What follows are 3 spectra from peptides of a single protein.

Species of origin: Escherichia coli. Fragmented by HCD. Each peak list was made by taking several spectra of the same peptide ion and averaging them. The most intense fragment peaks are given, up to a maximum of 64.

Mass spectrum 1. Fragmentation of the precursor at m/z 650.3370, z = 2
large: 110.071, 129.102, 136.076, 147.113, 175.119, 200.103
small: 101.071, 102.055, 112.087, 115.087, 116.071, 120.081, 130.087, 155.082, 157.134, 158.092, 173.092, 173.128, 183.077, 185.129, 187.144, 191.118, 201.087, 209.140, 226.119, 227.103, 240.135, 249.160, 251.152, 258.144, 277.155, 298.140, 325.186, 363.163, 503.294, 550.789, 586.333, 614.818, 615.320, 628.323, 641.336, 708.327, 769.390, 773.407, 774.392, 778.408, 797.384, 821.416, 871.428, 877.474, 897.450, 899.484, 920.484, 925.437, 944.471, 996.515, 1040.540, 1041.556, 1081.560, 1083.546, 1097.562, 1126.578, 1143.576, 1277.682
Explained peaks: y1 +R 175.119, y4 +QVT 503.294, y9^2 550.789, y10^2 +Q 614.818, b2 +AQ 200.103, b3 +Y 363.163, b7 797.384, b8 +Q 925.437, y1-NH3 158.092, y6-NH3 708.327, y7-NH3 821.416, y8-NH3 920.484, y9-NH3 1083.546, b2-NH3 183.077, a7 769.390, a8 897.450, precursor-H2O^2 641.336, internal LA-CO 157.134, internal LA 185.129, immonium Q 101.071, immonium R-NH3 112.087, immonium Y 136.076, y10^2 13C 615.320
Matches:
  AQYVLAEQVTR plus a sodium ion in place of a proton (+21.982 Da), site not determined (secure)

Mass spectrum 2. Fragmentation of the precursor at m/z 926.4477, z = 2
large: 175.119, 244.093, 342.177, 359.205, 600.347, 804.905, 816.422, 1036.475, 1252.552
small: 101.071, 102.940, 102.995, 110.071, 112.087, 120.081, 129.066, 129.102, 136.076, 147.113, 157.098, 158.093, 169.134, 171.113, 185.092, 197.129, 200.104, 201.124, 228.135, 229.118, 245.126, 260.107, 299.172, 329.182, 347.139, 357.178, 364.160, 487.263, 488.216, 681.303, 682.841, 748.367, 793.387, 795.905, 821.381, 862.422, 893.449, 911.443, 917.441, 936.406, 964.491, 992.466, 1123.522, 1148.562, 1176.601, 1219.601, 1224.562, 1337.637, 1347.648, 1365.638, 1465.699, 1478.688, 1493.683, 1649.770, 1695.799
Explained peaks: y1 +R 175.119, y3 +PS 359.205, y4 +Q 487.263, y5 +L 600.347, y7 +SE 816.422, y12^2 682.841, y13^2 +M 748.367, y14^2 +L 804.905, y15^2 +D 862.422, b2 +GA 129.066, b3 +D 244.093, b4 +L 357.178, b5 +M 488.216, b10 1036.475, b12 +SE 1252.552, b13 +L 1365.638, b14 +Q 1493.683, y1-NH3 158.093, y2-NH3 245.126, y3-NH3 342.177, y8-NH3 936.406, y10-NH3 1148.562, y11-NH3 1219.601, y13-NH3 1478.688, y14-H2O^2 795.905, a2 101.071, a4 329.182, a12 1224.562, a13 1337.637, a14 1465.699, precursor-H2O^2 917.441, internal PS-CO 157.098, internal PS 185.092, internal QA 200.104, internal DL-CO 201.124, internal DL 229.118, internal MQ 260.107, immonium R-NH3 112.087
Matches:
  GADLMQALVDSELQPSR, carrying a sodium ion in place of a proton (+21.982 Da) at an undetermined site (secure)

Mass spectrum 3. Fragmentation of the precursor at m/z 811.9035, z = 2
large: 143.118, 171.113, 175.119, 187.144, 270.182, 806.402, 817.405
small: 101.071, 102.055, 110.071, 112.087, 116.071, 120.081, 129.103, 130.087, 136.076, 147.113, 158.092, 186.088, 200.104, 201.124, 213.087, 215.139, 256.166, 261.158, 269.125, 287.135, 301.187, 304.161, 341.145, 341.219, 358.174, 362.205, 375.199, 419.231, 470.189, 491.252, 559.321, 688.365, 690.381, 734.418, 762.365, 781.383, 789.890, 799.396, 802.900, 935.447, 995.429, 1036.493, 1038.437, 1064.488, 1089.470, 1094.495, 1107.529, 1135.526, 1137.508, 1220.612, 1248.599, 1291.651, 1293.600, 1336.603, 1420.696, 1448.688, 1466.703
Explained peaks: y1 +R 175.119, y2 +E 304.161, y3 +A 375.199, y5 +AL 559.321, y6 +E 688.365, y7 +E 817.405, b2 +GL 171.113, b3 +V 270.182, b4 +A 341.219, b8 806.402, b9 +E 935.447, b10 +E 1064.488, b11 +A 1135.526, b12 +L 1248.599, b14 +AE 1448.688, y1-NH3 158.092, y2-NH3 287.135, y3-NH3 358.174, y7-H2O 799.396, y9-NH3 1038.437, y10-NH3 1137.508, y12-NH3 1336.603, a2 143.118, a10 1036.493, a11 1107.529, a12 1220.612, a14 1420.696, precursor-H2O^2 802.900, internal AQ 200.104, internal VT 201.124, internal ALA 256.166, immonium Q 101.071, immonium E 102.055, immonium R-NH3 112.087
Matches:
  GLVAQVTDEEALAER + a sodium ion in place of a proton (+21.982 Da) (site open) (secure)

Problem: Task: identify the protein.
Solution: Tyrosine--tRNA ligase (tyrS, P0AGJ9).

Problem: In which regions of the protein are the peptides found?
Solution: GLVAQVTDEEALAER (14-28), AQYVLAEQVTR (299-309), GADLMQALVDSELQPSR (356-372).

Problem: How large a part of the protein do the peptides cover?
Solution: Covered: 43 of 424 residues = 10%.